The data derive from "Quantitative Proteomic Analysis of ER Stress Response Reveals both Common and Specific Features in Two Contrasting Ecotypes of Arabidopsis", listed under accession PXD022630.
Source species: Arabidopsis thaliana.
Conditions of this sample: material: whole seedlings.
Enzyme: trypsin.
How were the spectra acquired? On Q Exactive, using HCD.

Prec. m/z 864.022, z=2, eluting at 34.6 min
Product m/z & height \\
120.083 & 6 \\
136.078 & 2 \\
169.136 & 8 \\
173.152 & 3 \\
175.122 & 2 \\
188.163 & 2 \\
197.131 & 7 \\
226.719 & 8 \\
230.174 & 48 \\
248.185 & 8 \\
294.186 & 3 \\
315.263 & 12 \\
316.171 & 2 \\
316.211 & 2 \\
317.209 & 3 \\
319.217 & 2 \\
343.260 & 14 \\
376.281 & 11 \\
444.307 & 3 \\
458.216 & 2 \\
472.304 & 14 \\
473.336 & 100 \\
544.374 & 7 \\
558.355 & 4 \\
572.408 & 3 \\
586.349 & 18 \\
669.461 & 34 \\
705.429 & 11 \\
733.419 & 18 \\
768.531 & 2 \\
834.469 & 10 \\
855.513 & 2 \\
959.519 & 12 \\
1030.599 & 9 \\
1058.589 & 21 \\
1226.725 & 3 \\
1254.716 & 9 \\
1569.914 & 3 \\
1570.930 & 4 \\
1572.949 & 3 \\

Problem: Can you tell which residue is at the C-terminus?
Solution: It is lysine (K).

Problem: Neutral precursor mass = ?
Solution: In daltons, 1726.029, from (m/z − 1.00728) × 2.

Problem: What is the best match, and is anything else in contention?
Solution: (+229.16)-IENFEPVPVPK(+229.16) (prob. 0.98)

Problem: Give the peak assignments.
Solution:
imm(F) 120.083
int. PV-CO 169.136
int. PV 197.131
tag ion 230.174
int. PVP 294.186
a1 315.263
b1 343.260
y1 376.281
a2 444.307
b2 472.304
y2 473.336
a3 558.355
y3 572.408
b3 586.349
y4 669.461
a4 705.429
b4 733.419
y5 768.531
precursor-NH3(2+) 855.513
b6 959.519
a7 1030.599
b7 1058.589
a9 1226.725
b9 1254.716